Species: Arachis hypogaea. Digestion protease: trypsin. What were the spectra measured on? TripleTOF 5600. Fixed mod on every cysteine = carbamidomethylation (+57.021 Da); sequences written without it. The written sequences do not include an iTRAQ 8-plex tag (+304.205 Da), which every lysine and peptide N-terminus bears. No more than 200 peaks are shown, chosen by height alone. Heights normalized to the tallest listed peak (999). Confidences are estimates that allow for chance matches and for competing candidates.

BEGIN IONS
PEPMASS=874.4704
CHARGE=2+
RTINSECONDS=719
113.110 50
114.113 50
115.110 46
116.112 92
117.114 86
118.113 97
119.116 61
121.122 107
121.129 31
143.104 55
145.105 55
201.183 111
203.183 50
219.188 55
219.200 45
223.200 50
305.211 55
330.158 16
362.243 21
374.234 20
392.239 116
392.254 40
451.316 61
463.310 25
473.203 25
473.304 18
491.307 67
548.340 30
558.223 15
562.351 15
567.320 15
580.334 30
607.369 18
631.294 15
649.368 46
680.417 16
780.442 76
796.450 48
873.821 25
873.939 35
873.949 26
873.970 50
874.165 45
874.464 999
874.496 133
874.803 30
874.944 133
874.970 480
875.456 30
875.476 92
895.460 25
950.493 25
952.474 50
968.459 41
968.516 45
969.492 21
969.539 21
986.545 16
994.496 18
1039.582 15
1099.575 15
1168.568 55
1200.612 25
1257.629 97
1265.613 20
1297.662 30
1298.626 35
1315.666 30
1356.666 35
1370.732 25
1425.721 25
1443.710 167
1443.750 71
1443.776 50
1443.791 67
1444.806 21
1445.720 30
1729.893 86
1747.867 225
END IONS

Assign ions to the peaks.
ion	m/z
y1+	451.32
y4+	780.44
y5+	895.46
y6+	952.47
y7+	1099.58
y8+	1200.61
y9+	1257.63
b1+	392.24
b2+	491.31
b3+	548.34
b5+	796.45
b7+	968.52
b9+	1168.57
y2-H2O+	562.35
b2-H2O+	473.30
b7-H2O+	950.49
a2+	463.31
prec++	874.46
tag ion	305.21
tag reporter	113.11
tag reporter	114.11
tag reporter	115.11
tag reporter	116.11
tag reporter	117.11
tag reporter	118.11
tag reporter	119.12
tag reporter	121.12

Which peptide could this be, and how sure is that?
* SVGTFGDAEEK (0.99)

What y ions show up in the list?
y1, y4, y5, y6, y7, y8 and y9.

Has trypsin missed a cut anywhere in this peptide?
It has none.

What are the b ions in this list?
b1, b2, b3, b5, b7 and b9.